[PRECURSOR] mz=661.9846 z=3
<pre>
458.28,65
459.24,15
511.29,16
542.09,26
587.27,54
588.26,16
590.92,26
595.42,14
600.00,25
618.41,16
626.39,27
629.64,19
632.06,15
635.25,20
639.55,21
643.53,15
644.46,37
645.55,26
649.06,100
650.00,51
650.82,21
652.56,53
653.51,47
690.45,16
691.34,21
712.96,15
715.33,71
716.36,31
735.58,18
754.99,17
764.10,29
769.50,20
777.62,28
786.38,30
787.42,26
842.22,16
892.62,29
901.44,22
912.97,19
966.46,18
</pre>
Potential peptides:
  EATEEQPAKVDAGAEPWR (prob. 99%)
Mods: none
Chemical formula: C85H130N24O31
Calculated monoisotopic mass: 1982.9334 Da
Mass error: -0.7 ppm
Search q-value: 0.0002
Order not fixed by the main ion series: E1-A2, P7-V10, G13-A14, P16-R18
Marked peaks: 458.28 = y3+, 459.24 = y3+ isotope, 587.27 = y4+, 588.26 = y4+ isotope, 590.92 = b11-H2O++, 600.00 = b11++, 626.39 = b12-H2O++, 635.25 = b12++, 649.06 = y12++, 690.45 = b14-H2O++, 712.96 = y13++, 715.33 = y6+, 716.36 = y6+ isotope, 754.99 = b15-H2O++, 764.10 = b15++, 777.62 = y14++, 786.38 = y7+, 842.22 = y15++, 892.62 = y16++, 901.44 = y8+, 966.46 = b9-H2O+

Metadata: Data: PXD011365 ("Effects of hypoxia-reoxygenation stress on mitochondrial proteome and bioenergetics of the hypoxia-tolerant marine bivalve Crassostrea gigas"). The origin of the sample is Magallana gigas. Conditions of this sample: material: gill mitochondria; extract: phosphoprotein-enriched mitochondrial proteins. Digestion: trypsin. Expect fragment mass errors of up to 0.5 m/z.